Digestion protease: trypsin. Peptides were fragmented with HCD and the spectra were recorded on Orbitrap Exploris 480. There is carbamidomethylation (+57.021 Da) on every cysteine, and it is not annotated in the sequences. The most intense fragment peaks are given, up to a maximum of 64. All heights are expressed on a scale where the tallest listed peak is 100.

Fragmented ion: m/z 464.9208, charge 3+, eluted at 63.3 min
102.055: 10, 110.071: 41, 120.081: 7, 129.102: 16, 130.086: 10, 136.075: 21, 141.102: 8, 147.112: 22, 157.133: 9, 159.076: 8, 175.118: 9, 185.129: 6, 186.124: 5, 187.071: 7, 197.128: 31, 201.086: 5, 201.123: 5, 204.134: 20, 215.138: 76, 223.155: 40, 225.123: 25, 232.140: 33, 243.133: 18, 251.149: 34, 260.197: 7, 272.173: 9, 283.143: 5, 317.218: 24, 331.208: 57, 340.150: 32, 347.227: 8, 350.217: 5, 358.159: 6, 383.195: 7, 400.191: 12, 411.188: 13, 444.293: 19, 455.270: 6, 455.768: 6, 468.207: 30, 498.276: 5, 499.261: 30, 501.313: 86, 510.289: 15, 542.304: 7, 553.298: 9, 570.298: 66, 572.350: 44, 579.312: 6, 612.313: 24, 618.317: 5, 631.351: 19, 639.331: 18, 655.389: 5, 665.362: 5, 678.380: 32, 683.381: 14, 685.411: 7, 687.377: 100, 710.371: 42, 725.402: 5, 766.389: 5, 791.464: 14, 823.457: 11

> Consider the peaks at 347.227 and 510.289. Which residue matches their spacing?
Gap: 163.062 | Match: tyrosine (Y) | Residue mass: 163.063

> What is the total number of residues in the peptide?
13 residues in total.

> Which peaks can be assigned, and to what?
570.298 b6
710.371 y6
499.261 b5
147.112 y1
136.075 imm(Y)
639.331 y5
129.102 y1-18
510.289 y4
683.381 b7
400.191 b4
823.457 y7
102.055 imm(E)
130.086 y1-17
347.227 y3
260.197 y2
542.304 a6
655.389 a7
665.362 b7-18

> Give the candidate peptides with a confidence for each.
ARGDVALAEYSLK (prob. 0.99)
Probably mixed in: ELDAGIVGR (2+, m/z 465.26): y1 175.118, y2 232.140, b2 243.133, y3 331.208, b3 358.159, y4 444.293, y5 501.313, y6 572.350, y7 687.377